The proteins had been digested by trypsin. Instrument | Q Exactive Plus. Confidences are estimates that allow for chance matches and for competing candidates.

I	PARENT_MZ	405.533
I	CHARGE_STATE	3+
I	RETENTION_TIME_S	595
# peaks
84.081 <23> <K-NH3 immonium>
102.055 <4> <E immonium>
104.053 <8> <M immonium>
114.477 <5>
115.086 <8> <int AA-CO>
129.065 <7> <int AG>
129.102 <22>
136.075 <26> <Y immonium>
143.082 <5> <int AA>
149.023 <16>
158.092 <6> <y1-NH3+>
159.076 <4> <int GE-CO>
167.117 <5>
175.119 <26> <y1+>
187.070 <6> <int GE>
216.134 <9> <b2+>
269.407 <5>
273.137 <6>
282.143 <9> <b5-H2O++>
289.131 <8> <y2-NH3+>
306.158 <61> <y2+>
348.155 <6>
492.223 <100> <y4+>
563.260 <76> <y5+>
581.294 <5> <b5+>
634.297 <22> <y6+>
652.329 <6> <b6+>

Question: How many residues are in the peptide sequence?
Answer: Its length is 11 residues.

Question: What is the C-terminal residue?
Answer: R, arginine.

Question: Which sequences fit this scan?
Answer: SKYTTAAGEMR (prob. 98%)

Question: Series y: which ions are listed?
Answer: y1, y2, y4, y5 and y6.

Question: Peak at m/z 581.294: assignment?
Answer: Peak at m/z 581.294, assigned b5+: the first 5 residues (SKYTT), charge 1+.

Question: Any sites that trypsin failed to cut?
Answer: The peptide has 1, after K2.

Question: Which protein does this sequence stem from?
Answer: Aminopeptidase (XELAEV_18043197mg, A0A974BW98), residues 196 to 206 (not unique: other genes encoding it, 1).